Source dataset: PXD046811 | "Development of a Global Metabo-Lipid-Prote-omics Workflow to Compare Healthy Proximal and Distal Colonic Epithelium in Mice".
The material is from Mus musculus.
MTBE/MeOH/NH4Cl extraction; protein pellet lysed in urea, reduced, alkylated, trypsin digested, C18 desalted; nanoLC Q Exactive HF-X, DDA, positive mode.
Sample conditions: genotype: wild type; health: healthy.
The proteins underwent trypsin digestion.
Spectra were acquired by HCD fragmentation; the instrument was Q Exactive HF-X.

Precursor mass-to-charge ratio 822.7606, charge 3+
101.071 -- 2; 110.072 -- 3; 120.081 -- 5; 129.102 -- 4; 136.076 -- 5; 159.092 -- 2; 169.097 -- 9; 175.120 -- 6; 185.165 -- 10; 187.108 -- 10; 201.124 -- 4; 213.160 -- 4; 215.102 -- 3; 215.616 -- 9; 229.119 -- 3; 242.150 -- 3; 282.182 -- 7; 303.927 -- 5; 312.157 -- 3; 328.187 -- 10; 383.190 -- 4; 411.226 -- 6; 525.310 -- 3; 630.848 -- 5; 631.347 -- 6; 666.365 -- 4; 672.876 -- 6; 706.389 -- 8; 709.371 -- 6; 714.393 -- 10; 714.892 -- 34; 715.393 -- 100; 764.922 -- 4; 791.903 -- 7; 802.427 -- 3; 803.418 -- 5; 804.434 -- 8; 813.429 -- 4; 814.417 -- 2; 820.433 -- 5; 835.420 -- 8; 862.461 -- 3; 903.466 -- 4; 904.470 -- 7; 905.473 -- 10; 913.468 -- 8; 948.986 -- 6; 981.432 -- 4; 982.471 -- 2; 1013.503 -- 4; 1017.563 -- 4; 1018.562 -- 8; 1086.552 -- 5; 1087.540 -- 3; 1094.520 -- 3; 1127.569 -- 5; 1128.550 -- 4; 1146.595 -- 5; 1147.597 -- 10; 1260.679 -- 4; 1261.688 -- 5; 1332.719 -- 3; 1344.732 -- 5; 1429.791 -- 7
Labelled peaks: y1 +R 175.120, y8 862.461, y10 +SH 1086.552, y14^2 791.903, y15^2 +S 835.420, y17^2 +GV 913.468, y18^2 +A 948.986, y19^2 +E 1013.503, y21^2 +DL 1127.569, b2 +LV 213.160, b3 +D 328.187, b22^2 1146.595, y17-H2O^2 904.470, a2 185.165, imm(H) 110.072, imm(W) 159.092
Peptide call: LVDLEAGVSPWNVSHSILETSGR
P(correct): 90%
Alternatives: none
Elemental formula: C108H172N30O36
Theoretical neutral mass: 2465.2551 Da
Bonds covered: 10 of 22
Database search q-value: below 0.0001
Organism: Mus musculus
Observed mass: 2465.260 Da
Stretches of unproven order: L1-V2, G7-V8, P10-V13, S14-H15, S16-G22